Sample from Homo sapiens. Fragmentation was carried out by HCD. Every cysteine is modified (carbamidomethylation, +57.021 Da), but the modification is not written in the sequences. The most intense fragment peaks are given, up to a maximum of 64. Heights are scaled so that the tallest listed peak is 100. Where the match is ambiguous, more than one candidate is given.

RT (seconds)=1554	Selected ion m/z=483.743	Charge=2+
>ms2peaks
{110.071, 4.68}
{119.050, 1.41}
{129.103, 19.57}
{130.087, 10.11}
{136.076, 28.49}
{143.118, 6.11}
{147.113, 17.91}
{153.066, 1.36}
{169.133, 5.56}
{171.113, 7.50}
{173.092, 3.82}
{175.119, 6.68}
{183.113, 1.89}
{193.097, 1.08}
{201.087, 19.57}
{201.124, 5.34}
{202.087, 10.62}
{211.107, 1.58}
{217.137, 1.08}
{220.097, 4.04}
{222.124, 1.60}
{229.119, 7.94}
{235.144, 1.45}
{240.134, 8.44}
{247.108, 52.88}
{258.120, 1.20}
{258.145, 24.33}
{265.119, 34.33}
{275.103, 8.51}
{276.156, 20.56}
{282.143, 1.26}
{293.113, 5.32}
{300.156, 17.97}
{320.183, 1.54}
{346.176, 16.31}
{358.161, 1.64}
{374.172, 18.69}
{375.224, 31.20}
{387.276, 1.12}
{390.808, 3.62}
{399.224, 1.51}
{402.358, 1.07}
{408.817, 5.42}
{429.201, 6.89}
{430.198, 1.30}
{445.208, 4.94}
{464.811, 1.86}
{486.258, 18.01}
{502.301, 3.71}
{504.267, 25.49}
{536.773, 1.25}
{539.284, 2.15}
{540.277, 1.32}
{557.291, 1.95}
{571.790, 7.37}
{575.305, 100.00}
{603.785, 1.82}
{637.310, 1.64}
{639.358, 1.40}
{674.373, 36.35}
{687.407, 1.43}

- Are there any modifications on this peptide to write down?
  No, nothing to report.

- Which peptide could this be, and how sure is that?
  1) EYVAEVEK 99%

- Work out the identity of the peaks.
  * 129.103 = y1-H2O+
* 130.087 = y1-NH3+
* 136.076 = Imm-Y
* 143.118 = int. VA-CO
* 147.113 = y1+
* 171.113 = int. VA
* 173.092 = int. AE-CO
* 201.087 = int. AE
* 201.124 = int. EV-CO
* 211.107 = int. EV-H2O
* 229.119 = int. EV
* 258.145 = y2-H2O+
* 265.119 = a2+
* 275.103 = b2-H2O+
* 276.156 = y2+
* 282.143 = int. VAE-H2O
* 293.113 = b2+
* 300.156 = int. VAE
* 358.161 = int. EVE
* 374.172 = b3-H2O+
* 375.224 = y3+
* 399.224 = int. VAEV
* 429.201 = int. AEVE
* 445.208 = b4-H2O+
* 486.258 = y4-H2O+
* 504.267 = y4+
* 557.291 = y5-H2O+
* 575.305 = y5+
* 674.373 = y6+

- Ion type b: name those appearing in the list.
  b2.